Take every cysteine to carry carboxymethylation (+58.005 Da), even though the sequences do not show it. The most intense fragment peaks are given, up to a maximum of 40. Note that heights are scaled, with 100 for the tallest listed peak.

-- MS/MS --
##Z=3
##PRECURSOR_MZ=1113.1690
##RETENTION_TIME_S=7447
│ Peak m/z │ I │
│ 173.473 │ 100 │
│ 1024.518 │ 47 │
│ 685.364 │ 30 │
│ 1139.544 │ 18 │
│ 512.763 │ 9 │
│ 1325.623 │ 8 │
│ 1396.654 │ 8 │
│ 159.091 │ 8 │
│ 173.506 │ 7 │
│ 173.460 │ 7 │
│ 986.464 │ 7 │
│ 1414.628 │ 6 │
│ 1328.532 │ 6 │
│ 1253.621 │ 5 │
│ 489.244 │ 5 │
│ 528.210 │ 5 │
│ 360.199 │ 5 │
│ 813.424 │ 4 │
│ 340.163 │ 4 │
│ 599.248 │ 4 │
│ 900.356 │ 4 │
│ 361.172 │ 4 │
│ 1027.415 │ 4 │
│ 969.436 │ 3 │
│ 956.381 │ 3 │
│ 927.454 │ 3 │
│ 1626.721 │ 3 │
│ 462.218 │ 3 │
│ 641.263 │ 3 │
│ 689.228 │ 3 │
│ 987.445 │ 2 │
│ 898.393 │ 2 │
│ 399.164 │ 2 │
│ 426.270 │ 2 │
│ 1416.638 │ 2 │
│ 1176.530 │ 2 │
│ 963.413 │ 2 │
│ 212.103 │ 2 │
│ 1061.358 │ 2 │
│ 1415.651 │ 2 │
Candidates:
1. ALGALVDNCAPGLCPDWEAWDPNQPVENAR - 90%
Explained intensity: 57% | Stretches of unproven order: A1-L5, V6-A10, P11-L13, P15-D16, W17-E18, P25-V26, N28-R30
Annotated peaks: 159.09 (W immonium); 212.10 (internal PN); 340.16 (internal PNQ); 360.20 (y3); 399.16 (internal PDW); 426.27 (b5); 489.24 (y4); 512.76 (y9²⁺); 528.21 (internal PDWE); 599.25 (internal PDWEA); 641.26 (internal PGLCPD); 685.36 (y6); 813.42 (y7); 898.39 (b9-NH3); 927.45 (y8); 969.44 (b10-NH3); 986.46 (b10); 1024.52 (y9); 1139.54 (y10); 1176.53 (y20²⁺); 1253.62 (b13); 1325.62 (y11); 1396.65 (y12); 1414.63 (b14); 1626.72 (b16)

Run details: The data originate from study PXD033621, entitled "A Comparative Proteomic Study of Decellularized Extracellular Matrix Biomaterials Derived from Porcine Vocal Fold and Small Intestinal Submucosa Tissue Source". The analysed material came from Sus scrofa. Sample details: material: vocal fold; treatment: decellularized. Digest: trypsin. MS instrument: Orbitrap Fusion.